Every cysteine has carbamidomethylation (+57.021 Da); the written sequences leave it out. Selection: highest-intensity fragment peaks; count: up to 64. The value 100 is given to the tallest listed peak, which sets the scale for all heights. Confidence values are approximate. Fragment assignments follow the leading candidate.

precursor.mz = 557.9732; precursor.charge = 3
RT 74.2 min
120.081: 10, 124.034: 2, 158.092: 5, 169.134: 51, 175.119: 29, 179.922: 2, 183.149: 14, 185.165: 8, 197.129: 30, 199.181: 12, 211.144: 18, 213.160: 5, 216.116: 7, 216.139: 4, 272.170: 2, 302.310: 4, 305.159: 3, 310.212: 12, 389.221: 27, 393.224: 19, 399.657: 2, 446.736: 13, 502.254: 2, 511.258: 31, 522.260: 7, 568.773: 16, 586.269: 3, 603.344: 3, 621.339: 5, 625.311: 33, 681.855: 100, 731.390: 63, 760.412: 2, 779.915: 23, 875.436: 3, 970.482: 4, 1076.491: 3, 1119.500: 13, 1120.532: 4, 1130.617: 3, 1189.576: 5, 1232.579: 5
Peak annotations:
y1 175.12
y3 393.22
y4 522.26
y5 621.34
y6^2 389.22
y7^2 446.74
y8^2 511.26
y9^2 568.77
y10^2 625.31
y11^2 681.86
y12^2 731.39
y13^2 779.92
b2 211.14
b3 310.21
y1-17 158.09
y2-17 305.16
y6-17 760.41
y7-17 875.44
y8-18^2 502.25
y9-17 1119.50
y10-17 1232.58
a2 183.15
int. PV-28 169.13
int. VL-28 185.17
int. PV 197.13
int. VL 213.16
immonium F 120.08
Top candidate: LPVLLDEDRVQ(deam)AFR
Reliability: 0.99
Alternative assignments: none
Calculated mass: 1670.8992 Da | Share of listed intensity explained: 90% | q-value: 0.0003 | From protein: Mucin-2 (Fcgbpl1, E9PVG8) | Organism: Mus musculus | Stretches of unproven order: A12-F13

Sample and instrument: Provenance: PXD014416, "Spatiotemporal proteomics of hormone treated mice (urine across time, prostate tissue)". In terms of species, the sample is from Mus musculus. Experimental condition: material: prostate; treatment: untreated; time: 8 weeks. Enzyme used for proteolysis: trypsin. Acquired on Q Exactive with HCD.